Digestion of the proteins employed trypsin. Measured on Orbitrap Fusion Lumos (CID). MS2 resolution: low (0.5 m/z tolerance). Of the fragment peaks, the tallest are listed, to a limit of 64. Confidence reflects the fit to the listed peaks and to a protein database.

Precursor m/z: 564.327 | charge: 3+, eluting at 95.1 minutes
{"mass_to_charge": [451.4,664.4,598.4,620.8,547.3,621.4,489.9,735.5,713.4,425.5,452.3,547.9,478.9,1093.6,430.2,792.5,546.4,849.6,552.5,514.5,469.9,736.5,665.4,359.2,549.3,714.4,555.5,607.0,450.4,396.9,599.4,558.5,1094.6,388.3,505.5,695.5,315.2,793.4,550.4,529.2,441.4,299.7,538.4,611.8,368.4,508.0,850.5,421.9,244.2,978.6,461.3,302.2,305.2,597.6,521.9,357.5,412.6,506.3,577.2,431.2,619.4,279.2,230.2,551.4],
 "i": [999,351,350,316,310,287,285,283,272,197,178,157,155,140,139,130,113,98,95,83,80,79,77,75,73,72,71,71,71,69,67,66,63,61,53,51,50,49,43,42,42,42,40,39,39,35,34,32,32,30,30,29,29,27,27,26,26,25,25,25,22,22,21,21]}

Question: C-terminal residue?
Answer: Lysine, i.e. K.

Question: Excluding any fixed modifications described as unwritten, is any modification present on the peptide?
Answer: Yes - a TMTpro tag on the N-terminus and a TMTpro tag on K10.

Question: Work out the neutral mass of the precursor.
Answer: That works out to 1689.959 Da: (m/z − 1.00728) × 3.

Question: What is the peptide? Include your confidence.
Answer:
1) (tmtpro)-FLVAGGEDFK(tmtpro) (confidence 0.99)

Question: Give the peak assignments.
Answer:
- 299.7: y2++
- 396.9: b5++
- 425.5: b6++
- 450.4: y5++
- 451.4: y1+
- 478.9: y6++
- 489.9: b7++
- 514.5: y7++
- 547.3: b8++
- 598.4: y2+
- 599.4: y2+ isotope
- 620.8: b9++ or y9++
- 664.4: b3+
- 665.4: b3+ isotope
- 695.5: y3-H2O+
- 713.4: y3+
- 714.4: y3+ isotope
- 735.5: b4+
- 736.5: b4+ isotope
- 792.5: b5+
- 793.4: b5+ isotope
- 849.6: b6+
- 850.5: b6+ isotope
- 978.6: b7+
- 1093.6: b8+
- 1094.6: b8+ isotope

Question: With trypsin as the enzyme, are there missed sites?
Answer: None.

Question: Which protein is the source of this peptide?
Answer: Serine-threonine kinase receptor-associated protein (Strap, Q5XIG8), residues 237 to 246.

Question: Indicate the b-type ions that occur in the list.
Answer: b3, b4, b5, b6, b7 and b8.